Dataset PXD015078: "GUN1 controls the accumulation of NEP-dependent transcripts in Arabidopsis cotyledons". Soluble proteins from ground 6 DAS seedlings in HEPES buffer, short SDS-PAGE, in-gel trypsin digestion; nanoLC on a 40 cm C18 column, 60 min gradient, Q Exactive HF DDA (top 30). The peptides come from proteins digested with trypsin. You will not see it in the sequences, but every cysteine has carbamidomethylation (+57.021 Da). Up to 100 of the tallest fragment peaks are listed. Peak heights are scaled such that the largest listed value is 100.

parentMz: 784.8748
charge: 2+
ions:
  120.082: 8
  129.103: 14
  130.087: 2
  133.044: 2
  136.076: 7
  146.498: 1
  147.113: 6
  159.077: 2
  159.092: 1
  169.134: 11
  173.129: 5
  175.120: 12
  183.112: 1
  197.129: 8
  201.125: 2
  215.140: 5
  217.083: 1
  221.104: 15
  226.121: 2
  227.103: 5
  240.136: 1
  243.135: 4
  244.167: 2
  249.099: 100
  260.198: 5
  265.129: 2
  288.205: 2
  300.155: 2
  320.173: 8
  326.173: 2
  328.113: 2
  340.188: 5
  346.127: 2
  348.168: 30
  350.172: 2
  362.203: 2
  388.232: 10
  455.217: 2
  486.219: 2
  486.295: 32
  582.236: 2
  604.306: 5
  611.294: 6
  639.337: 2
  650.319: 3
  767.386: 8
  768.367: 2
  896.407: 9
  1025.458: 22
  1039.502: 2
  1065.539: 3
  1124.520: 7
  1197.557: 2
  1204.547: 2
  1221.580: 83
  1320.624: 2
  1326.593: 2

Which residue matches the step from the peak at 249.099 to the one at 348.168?
The peaks are 99.069 apart, matching valine (V) with residue mass 99.068.

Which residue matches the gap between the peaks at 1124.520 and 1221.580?
Spacing 97.060 -> proline (P), residue mass 97.053.

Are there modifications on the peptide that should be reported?
Yes, report cyclisation to pyroglutamate on the N-terminus.

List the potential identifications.
#1 (pyro)-QHVPVEEYTDNVR | 0.99

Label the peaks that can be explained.
immonium Y at 136.08 | VP-CO internal at 169.13 | y1 at 175.12 | VP internal at 197.13 | TD internal at 217.08 | a2 at 221.10 | b2 at 249.10 | a3 at 320.17 | PVE internal at 326.17 | b3 at 348.17 | y3 at 388.23 | PVEE internal at 455.22 | y5 at 604.31 | y10(2+) at 611.29 | y7 at 896.41 | y8 at 1025.46 | y9 at 1124.52 | y10-NH3 at 1204.55 | y10 at 1221.58